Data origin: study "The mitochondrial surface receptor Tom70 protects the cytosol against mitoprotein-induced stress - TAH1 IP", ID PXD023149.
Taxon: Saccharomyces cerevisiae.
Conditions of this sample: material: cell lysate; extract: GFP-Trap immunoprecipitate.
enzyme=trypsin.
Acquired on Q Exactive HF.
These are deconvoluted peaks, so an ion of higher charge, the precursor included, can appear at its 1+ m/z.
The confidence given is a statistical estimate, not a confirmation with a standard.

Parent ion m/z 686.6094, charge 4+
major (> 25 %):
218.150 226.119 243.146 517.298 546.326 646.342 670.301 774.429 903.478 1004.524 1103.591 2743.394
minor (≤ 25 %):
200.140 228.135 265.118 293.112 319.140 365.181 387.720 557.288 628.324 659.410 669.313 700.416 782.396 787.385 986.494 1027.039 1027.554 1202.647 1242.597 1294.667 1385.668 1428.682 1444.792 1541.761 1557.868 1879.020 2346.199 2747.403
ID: INK(carb)YESSPSHIELVVTEKEEAVAK (prob. 65%) or (carb)-INKYESSPSHIELVVTEKEEAVAK (prob. 15%) or other (prob. 20%)
The peaks do not settle the modification site.
What each peak is (first sequence): 218.150: y2, 517.298: y5, 646.342: y6, 774.429: y7, 387.720: y7(2+), 903.478: y8, 1004.524: y9, 1103.591: y10, 1202.647: y11, 1444.792: y13, 1557.868: y14, 1879.020: y17, 1027.039: y19(2+), 782.396: y21(3+), 228.135: b2, 1428.682: b12, 1541.761: b13, 628.324: y6-H2O, 200.140: a2, 265.118: YE-CO internal, 293.112: YE internal